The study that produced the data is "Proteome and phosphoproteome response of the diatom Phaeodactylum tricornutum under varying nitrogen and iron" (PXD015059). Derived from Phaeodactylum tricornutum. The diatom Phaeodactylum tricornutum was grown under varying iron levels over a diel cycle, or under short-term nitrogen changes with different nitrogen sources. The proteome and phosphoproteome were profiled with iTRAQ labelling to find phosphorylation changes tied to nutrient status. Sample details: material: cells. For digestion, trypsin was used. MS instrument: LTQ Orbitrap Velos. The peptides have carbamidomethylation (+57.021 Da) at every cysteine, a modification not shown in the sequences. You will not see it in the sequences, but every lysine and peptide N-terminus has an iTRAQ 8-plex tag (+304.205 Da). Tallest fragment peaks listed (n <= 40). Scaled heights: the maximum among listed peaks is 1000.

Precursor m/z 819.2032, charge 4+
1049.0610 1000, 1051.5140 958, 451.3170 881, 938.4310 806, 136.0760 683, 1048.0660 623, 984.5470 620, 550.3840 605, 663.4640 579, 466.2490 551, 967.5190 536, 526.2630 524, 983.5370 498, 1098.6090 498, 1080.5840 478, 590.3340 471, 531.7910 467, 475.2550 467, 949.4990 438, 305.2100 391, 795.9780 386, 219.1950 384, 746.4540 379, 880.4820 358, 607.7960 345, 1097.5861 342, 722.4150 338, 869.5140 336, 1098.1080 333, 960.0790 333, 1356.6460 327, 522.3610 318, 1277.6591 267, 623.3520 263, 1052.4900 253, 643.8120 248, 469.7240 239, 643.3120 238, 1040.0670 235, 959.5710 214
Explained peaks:
451.3170	y1
550.3840	y2
663.4640	y3
959.5710	y15 2+
938.4310	b7
1051.5140	b8
1356.6460	b11
136.0760	imm. Y
305.2100	cleaved tag
960.0790	y15 2+ isotope
Shortlist:
1. ESSSDGAIYAAPLITIETESSAILVK, tentative, 60%